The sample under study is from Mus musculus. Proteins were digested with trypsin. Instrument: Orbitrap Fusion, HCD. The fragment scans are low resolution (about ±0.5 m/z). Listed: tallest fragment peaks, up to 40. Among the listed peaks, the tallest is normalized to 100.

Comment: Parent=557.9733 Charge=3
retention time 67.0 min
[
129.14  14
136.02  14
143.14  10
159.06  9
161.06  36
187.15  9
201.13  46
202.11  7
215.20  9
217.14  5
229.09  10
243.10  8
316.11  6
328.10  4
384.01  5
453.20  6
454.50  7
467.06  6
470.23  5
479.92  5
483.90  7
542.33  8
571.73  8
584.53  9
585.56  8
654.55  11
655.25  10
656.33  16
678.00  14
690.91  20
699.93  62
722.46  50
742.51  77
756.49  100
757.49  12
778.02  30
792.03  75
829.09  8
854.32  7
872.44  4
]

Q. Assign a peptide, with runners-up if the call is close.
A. DLSLRVDQIRDSIAA
Estimated confidence: firm
Other contenders: -

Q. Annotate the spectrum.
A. 143.14 y2-H2O+, 161.06 y2+, 201.13 a2+, 215.20 b4++, 229.09 b2+, 316.11 b3+, 453.20 y12+++, 467.06 b12+++, 656.33 b11++ or a6+, 690.91 b12-H2O++, 699.93 b12++, 722.46 y13++, 756.49 b13++, 792.03 b14++

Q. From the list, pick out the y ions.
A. y2, y12 and y13.

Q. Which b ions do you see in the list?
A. b2, b3, b4, b12, b13 and b14.

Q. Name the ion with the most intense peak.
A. The signal at m/z 756.49 corresponds to b13++, namely the first 13 residues (DLSLRVDQIRDSI), charge 2+.

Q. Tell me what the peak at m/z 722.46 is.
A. Peak at m/z 722.46, assigned y13++: the last 13 residues (SLRVDQIRDSIAA), charge 2+.